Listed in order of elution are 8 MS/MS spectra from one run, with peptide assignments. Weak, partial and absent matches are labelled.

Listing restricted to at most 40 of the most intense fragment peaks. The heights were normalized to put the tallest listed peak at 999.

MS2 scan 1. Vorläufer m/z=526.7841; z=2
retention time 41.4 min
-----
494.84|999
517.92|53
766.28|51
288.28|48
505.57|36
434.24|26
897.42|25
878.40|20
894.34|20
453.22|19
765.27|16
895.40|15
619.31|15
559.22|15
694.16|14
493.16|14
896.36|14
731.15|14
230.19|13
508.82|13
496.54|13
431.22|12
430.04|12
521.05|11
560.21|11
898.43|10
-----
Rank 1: (tmt)-LM(ox)ETSAR
P(correct): 65%
Other possibilities: (tmt)-GYADEIR, probability 10%
Another sequence also explains some of the peaks.
Identified fragments for the leading candidate:
* 434.24 = y4
* 517.92 = precursor-H2O(2+)

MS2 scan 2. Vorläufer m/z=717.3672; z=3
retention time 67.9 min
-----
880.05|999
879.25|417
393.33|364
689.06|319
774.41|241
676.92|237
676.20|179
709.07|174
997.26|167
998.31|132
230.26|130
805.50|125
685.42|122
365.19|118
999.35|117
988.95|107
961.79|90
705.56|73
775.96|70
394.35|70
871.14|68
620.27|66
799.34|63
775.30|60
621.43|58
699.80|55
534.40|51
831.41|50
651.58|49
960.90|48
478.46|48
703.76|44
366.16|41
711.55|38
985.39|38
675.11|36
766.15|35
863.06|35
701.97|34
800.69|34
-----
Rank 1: (tmt)-YPPPDREYEGPPPPPGR
P(correct): 99%
Chemical formula: C96[13C]4H145N24[15N]O28; Intensity explained: 44%
Identified fragments:
* 620.27 = y6
* 774.41 = y8
* 676.20 = y12(2+)
* 879.25 = y16(2+)
* 393.33 = b1
* 799.34 = b5
* 478.46 = b6(2+)
* 689.06 = b9(2+)
* 766.15 = b11(2+)
* 863.06 = b13(2+)
* 988.95 = b16(2+)
* 805.50 = b12-H2O(2+)
* 365.19 = a1
* 711.55 = precursor-H2O(3+)
* 394.35 = b1 13C
* 775.30 = y8 13C

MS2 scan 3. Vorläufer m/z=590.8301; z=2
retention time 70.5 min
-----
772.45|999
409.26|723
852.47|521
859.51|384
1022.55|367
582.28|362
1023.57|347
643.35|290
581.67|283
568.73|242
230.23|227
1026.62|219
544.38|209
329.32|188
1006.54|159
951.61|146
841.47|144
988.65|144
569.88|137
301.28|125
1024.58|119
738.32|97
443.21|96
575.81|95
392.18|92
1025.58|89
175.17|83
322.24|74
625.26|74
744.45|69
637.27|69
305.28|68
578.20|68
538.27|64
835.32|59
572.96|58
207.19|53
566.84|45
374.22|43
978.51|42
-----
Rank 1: (tmt)-VNTVESFR
P(correct): 99%
Chemical formula: C49[13C]4H86N13[15N]O16; Intensity explained: 65%
Identified fragments:
* 175.17 = y1
* 322.24 = y2
* 409.26 = y3
* 538.27 = y4
* 637.27 = y5
* 738.32 = y6
* 852.47 = y7
* 329.32 = b1
* 443.21 = b2
* 544.38 = b3
* 643.35 = b4
* 772.45 = b5
* 859.51 = b6
* 1006.54 = b7
* 305.28 = y2-NH3
* 392.18 = y3-NH3
* 835.32 = y7-NH3
* 625.26 = b4-H2O
* 841.47 = b6-H2O
* 301.28 = a1
* 744.45 = a5
* 978.51 = a7
* 582.28 = precursor-H2O(2+)

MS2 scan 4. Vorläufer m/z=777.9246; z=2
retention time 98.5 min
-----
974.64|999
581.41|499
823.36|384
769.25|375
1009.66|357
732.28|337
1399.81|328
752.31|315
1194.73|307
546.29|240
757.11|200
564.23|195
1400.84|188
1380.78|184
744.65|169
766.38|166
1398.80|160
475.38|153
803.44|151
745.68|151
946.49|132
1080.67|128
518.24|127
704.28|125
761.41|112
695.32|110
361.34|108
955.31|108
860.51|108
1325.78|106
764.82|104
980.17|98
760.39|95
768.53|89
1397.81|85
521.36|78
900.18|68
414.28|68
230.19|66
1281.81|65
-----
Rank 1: (tmt)-MNAWAGNPPIVR
P(correct): 99%
Chemical formula: C67[13C]4H112N19[15N]O17S; Intensity explained: 66%
Identified fragments:
* 581.41 = y5
* 695.32 = y6
* 752.31 = y7
* 823.36 = y8
* 1009.66 = y9
* 1080.67 = y10
* 1194.73 = y11
* 361.34 = b1
* 475.38 = b2
* 546.29 = b3
* 732.28 = b4
* 803.44 = b5
* 860.51 = b6
* 974.64 = b7
* 1281.81 = b10
* 1380.78 = b11
* 518.24 = a3
* 704.28 = a4
* 946.49 = a7
* 769.25 = precursor-H2O(2+)

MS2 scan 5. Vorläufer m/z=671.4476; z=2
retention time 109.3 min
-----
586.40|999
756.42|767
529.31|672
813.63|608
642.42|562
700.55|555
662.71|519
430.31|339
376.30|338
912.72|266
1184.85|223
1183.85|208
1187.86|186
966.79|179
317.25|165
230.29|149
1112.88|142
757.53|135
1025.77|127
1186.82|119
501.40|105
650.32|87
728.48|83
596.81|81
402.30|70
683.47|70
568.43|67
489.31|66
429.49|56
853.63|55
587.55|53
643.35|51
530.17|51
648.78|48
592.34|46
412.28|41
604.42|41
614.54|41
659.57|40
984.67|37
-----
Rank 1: (tmt)-SLVLNPLK(tmt)
P(correct): 99%
Chemical formula: C57[13C]8H114N12[15N]2O15; Intensity explained: 83%
Identified fragments:
* 376.30 = y1
* 489.31 = y2
* 586.40 = y3
* 700.55 = y4
* 813.63 = y5
* 912.72 = y6
* 1025.77 = y7
* 317.25 = b1
* 430.31 = b2
* 529.31 = b3
* 642.42 = b4
* 756.42 = b5
* 853.63 = b6
* 966.79 = b7
* 568.43 = y3-H2O
* 683.47 = y4-NH3
* 412.28 = b2-H2O
* 402.30 = a2
* 501.40 = a3
* 614.54 = a4
* 728.48 = a5
* 662.71 = precursor-H2O(2+)
* 530.17 = b3 13C
* 587.55 = y3 13C
* 643.35 = b4 13C
* 757.53 = b5 13C

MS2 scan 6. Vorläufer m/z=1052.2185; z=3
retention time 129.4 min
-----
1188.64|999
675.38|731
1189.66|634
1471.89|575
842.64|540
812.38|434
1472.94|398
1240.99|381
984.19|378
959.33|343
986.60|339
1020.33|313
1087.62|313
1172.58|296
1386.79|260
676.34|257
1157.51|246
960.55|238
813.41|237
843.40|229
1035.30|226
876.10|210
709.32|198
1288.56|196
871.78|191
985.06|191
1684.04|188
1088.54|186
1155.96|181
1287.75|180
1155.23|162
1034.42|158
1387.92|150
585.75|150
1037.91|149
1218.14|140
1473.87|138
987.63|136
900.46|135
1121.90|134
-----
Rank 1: (tmt)-SSPGLTVDTTPADPTVVVTQFHPFNAAR
P(correct): 90%
Chemical formula: C138[13C]4H221N36[15N]O44; Intensity explained: 66%
Identified fragments:
* 675.38 = y6
* 812.38 = y7
* 959.33 = y8
* 1287.75 = y11
* 1386.79 = y12
* 1684.04 = y15
* 842.64 = y15(2+)
* 900.46 = y16(2+)
* 986.60 = b8
* 1471.89 = b13
* 1172.58 = b21(2+)
* 1240.99 = b22(2+)
* 876.10 = b16-H2O(2+)
* 984.19 = y18(2+) or b18(2+)
* 1034.42 = y19(2+) or b19(2+)
* 1087.62 = y9 or b9
* 1188.64 = y10 or b10
* 676.34 = y6 13C
* 813.41 = y7 13C
* 987.63 = b8 13C
* 1387.92 = y12 13C
* 1472.94 = b13 13C

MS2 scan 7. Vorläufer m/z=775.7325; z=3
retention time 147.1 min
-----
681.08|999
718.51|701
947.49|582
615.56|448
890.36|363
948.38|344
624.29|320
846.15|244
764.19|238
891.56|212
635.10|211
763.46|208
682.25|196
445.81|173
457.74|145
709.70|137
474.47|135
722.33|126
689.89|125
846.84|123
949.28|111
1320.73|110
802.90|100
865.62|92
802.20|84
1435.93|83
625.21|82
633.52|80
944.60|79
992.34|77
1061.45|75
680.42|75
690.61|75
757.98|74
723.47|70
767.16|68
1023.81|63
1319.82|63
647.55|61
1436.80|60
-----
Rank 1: (tmt)-SLEELFESTLGPASGSASASR
P(correct): 90%
Chemical formula: C96[13C]4H162N25[15N]O37; Intensity explained: 57%
Identified fragments:
* 635.10 = y7
* 722.33 = y8
* 890.36 = y10
* 445.81 = y10(2+)
* 947.49 = y11
* 474.47 = y11(2+)
* 633.52 = b9(2+)
* 1435.93 = b11
* 718.51 = b11(2+)
* 767.16 = b12(2+)
* 802.90 = b13(2+)
* 846.15 = b14(2+)
* 680.42 = y15-H2O(2+)
* 681.08 = b10-H2O(2+)
* 757.98 = b12-H2O(2+)
* 865.62 = b15-H2O(2+)
* 944.60 = b17-H2O(2+)
* 723.47 = y8 13C
* 1436.80 = b11 13C

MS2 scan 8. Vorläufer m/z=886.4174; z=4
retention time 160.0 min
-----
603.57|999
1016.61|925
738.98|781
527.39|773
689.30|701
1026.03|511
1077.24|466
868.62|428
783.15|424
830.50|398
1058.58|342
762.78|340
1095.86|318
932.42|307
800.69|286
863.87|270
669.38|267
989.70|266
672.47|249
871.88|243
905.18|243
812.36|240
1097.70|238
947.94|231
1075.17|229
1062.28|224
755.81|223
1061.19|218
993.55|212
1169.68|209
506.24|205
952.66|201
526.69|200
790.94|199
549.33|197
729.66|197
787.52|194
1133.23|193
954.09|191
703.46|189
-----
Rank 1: (tmt)-GTTPTLEEFMSAANEELDPYANDQSELGQR
P(correct): 60%
Identified fragments:
* 689.30 = y6
* 932.42 = y8
* 989.70 = y17(2+)
* 1169.68 = y21(2+)
* 1058.58 = b8
* 905.18 = b15(2+)
* 1026.03 = b17(2+)
* 669.38 = b5-H2O

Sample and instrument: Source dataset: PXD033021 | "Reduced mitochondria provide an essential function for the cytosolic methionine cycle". Species: Paratrimastix pyriformis. Sample details: material: cells; tmt channels: differential centrifugation subcellular fractions (LOPIT). The proteins had been digested by trypsin. The measurements used Orbitrap Fusion as the mass spectrometer and CID for fragmentation. Fragment m/z values are accurate only to about 0.5.